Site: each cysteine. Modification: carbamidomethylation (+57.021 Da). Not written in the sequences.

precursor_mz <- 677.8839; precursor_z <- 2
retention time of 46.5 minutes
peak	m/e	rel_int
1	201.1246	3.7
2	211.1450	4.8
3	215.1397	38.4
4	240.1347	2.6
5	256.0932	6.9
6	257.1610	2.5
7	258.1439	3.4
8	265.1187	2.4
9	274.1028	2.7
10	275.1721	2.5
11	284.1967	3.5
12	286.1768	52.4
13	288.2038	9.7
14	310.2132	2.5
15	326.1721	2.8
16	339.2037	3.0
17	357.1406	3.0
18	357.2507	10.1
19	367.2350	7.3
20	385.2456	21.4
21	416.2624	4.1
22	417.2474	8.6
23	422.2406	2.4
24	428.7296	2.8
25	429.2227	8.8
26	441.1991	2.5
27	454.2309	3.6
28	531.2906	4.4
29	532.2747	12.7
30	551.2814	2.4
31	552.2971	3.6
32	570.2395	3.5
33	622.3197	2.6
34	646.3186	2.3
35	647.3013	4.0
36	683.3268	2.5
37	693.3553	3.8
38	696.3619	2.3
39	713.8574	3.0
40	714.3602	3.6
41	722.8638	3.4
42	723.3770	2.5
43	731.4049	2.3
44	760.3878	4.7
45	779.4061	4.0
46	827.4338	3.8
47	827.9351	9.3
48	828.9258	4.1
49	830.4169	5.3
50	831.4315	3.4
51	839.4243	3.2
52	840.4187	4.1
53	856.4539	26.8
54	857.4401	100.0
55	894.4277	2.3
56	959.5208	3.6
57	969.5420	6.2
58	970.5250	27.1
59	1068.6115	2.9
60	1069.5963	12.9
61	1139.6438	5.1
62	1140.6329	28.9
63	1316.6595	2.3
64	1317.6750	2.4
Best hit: TIAVIPLDDQ(+0.98)IR, 0.98
Monoisotopic mass: 1353.7504 Da; Precursor error: +2.1 ppm; Matched intensity: 70%; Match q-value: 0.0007; Observed mass: 1353.753 Da
What each peak is: 288.2038 -> y2 | 417.2474 -> y3 | 532.2747 -> y4 | 647.3013 -> y5 | 760.3878 -> y6 | 857.4401 -> y7 | 429.2227 -> y7++ | 970.5250 -> y8 | 1069.5963 -> y9 | 1140.6329 -> y10 | 215.1397 -> b2 | 286.1768 -> b3 | 385.2456 -> b4 | 839.4243 -> y7-H2O | 840.4187 -> y7-NH3 | 367.2350 -> b4-H2O | 357.2507 -> a4 | 211.1450 -> int(IP) | 284.1967 -> int(IAV) | 310.2132 -> int(VIP) | 326.1721 -> int(PLD) | 441.1991 -> int(PLDD) | 570.2395 -> int(PLDDQ(+0.98)) | 683.3268 -> int(PLDDQ(+0.98)I)

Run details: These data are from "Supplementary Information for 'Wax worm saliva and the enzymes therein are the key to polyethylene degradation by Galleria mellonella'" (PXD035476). The analysed material came from Galleria mellonella. Conditions of this sample: material: saliva; time: larva; medium: beeswax. The digesting enzyme was trypsin. Note that the instrument was Q Exactive HF.